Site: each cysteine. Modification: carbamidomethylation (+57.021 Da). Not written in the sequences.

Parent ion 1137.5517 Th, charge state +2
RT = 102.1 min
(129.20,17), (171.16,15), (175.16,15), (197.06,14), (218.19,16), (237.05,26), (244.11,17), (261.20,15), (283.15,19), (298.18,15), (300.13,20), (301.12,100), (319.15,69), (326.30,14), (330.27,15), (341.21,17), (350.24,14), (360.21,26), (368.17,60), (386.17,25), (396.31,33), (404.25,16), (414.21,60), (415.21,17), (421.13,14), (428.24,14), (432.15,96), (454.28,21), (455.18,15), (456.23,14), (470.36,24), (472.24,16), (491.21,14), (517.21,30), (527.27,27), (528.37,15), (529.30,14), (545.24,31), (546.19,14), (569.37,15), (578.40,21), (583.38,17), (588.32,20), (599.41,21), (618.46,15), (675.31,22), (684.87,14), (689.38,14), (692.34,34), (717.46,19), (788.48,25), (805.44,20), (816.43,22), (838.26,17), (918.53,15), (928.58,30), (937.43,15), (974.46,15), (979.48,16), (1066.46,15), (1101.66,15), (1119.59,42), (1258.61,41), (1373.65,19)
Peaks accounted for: 129.20 [y1-H2O]; 218.19 [y2]; 301.12 [b2-H2O]; 319.15 [b2]; 360.21 [y4]; 404.25 [a3]; 414.21 [b3-H2O]; 415.21 [b3-H2O isotope]; 432.15 [b3]; 491.21 [y5]; 517.21 [a4]; 527.27 [b4-H2O]; 545.24 [b4]; 546.19 [b4 isotope]; 578.40 [y6]; 588.32 [a5]; 675.31 [y7-NH3]; 692.34 [y7]; 788.48 [b7 or y8-NH3]; 805.44 [y8]; 918.53 [y9]; 1258.61 [y12]; 1373.65 [y13]
Putative IDs: {"[Acetyl]-EM[Oxidation]LIADGIDPNELLNSMAAAK": "moderate"}

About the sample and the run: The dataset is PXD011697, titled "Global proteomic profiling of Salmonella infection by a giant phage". Sample details: organism: Salmonella enterica serovar Typhimurium; material: cells; medium: M9CA medium with glucose. Proteolytic enzyme: trypsin. Measured on Orbitrap Fusion Lumos. Fragment tolerance: 0.5 m/z.